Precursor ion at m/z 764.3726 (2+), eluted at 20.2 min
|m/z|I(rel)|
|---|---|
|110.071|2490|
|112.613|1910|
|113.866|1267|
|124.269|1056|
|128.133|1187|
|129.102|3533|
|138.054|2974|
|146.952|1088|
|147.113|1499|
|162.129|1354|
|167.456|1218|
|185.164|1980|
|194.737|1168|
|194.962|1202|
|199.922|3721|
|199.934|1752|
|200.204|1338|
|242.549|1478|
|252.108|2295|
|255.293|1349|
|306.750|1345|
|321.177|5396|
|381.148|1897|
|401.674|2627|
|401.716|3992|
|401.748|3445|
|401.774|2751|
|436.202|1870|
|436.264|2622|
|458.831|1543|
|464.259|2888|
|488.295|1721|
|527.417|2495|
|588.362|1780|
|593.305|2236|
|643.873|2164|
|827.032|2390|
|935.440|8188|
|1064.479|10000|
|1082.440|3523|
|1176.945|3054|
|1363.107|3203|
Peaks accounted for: 110.071: H immonium, 129.102: y1-H2O+, 147.113: y1+, 185.164: a2+, 321.177: y3+, 381.148: int NHE, 436.202: y4+, 436.264: a4+, 464.259: b4+, 593.305: b5+, 935.440: y9+, 1064.479: y10+
Best hit: LVNHEANNVTDSSK
Est. probability: 0.90
Molecular formula: C62H102N20O25
Error: -1.2 ppm
Cleavages seen: 5 of 13
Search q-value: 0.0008
Precursor neutral mass: 1526.731 Da
Residues whose order the peaks leave open: L1-H4, A6-T10

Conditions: The sample analysed here came from Schistosoma mansoni. The enzyme used for digestion was trypsin. Recorded on Q Exactive HF.